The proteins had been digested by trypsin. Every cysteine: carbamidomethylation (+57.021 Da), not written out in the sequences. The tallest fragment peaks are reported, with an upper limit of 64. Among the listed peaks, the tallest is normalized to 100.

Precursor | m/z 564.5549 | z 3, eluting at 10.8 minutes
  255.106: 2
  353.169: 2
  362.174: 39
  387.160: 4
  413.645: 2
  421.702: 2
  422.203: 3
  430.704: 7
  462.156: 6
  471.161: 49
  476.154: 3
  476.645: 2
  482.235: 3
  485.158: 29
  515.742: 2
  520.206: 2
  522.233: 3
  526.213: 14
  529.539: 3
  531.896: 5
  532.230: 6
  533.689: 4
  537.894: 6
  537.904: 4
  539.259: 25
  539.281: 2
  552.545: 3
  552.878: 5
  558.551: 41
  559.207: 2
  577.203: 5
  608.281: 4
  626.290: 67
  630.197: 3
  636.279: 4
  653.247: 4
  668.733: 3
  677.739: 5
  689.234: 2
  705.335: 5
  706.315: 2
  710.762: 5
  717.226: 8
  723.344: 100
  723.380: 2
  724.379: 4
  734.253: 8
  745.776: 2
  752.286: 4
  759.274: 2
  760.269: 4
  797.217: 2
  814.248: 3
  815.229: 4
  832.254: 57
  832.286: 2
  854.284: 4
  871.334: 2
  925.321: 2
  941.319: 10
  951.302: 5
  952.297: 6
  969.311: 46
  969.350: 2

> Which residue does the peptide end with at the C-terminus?
Residue: arginine (R).

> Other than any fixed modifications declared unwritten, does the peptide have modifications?
Affirmative: phosphorylation on Y4.

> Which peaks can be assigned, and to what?
255.106 = b2-NH3, 353.169 = y7-H2O(2+), 362.174 = y7(2+), 387.160 = b3, 421.702 = y8-H2O(2+), 430.704 = y8(2+), 476.154 = b7-H2O(2+), 476.645 = b7-NH3(2+), 482.235 = y4, 485.158 = b7(2+), 522.233 = y5-NH3, 526.213 = y13(3+), 531.896 = prec-H3PO4(3+), 532.230 = prec-H3PO4(3+) isotope, 533.689 = b8(2+), 539.259 = y5, 558.551 = prec-H2O(3+), 577.203 = b9(2+), 608.281 = y6-H2O, 626.290 = y6, 630.197 = b4, 653.247 = y11(2+), 668.733 = b12-H2O(2+), 677.739 = b12(2+), 689.234 = a5, 705.335 = y7-H2O, 706.315 = y7-NH3, 710.762 = y12(2+), 717.226 = b5, 723.344 = y7, 759.274 = b13(2+), 814.248 = b6-H2O, 815.229 = b6-NH3, 832.254 = b6, 941.319 = a7, 951.302 = b7-H2O, 952.297 = b7-NH3, 969.311 = b7

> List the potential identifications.
DRDY(ph)SDHPSGGSYR
Certainty: very high, 99%